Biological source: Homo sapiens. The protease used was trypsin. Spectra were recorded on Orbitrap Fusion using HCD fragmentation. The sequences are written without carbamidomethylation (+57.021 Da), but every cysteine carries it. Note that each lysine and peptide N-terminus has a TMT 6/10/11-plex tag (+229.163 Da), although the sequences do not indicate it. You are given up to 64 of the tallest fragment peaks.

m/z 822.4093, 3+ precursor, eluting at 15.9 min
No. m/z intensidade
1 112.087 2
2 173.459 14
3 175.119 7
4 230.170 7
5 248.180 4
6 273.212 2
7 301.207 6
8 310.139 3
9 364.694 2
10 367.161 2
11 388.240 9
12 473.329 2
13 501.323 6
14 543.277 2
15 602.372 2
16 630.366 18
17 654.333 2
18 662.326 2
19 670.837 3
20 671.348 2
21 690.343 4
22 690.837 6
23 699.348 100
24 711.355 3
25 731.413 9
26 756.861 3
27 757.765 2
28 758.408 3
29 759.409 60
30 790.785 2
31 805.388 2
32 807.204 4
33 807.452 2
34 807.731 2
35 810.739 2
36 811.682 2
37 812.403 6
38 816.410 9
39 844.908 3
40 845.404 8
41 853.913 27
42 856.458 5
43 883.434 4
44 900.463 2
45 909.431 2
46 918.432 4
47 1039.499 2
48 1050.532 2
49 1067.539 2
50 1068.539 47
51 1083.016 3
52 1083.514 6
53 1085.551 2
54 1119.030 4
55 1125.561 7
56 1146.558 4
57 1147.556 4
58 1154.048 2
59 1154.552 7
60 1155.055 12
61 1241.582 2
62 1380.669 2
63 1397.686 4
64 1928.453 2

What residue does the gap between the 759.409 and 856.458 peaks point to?
The gap is 97.049, which matches proline (P), residue mass 97.053.

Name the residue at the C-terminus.
Arginine (R)

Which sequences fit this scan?
ASLEEPPDGPSAGQATGPGEGRR [high, 99%]

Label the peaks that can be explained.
{"175.12": "y1 +R", "364.69": "y7++", "900.46": "y9 +AT", "1085.55": "y11 +GQ", "543.28": "y11++", "670.84": "y14++ +PSA", "1397.69": "y15 +G", "699.35": "y15++", "756.86": "y16++ +D", "805.39": "y17++ +P", "853.91": "y18++ +P", "918.43": "y19++ +E", "1039.50": "y21++ +LE", "1083.02": "y22++ +S", "301.21": "b1 +A", "388.24": "b2 +S", "501.32": "b3 +L", "630.37": "b4 +E", "759.41": "b5 +E", "856.46": "b6 +P", "1068.54": "b8 +PD", "1125.56": "b9 +G", "654.33": "y6-NH3", "711.36": "y7-NH3", "812.40": "y8-NH3", "883.43": "y9-NH3", "1067.54": "y11-H2O", "662.33": "y14-NH3++", "690.34": "y15-H2O++", "690.84": "y15-NH3++", "844.91": "y18-H2O++", "845.40": "y18-NH3++", "909.43": "y19-H2O++", "1050.53": "b8-H2O", "273.21": "a1", "473.33": "a3", "602.37": "a4", "731.41": "a5", "816.41": "precursor-H2O+++", "310.14": "int(PPD)", "367.16": "int(PPDG)", "112.09": "imm. R-NH3", "230.17": "tag ion", "1083.51": "y22++ iso1"}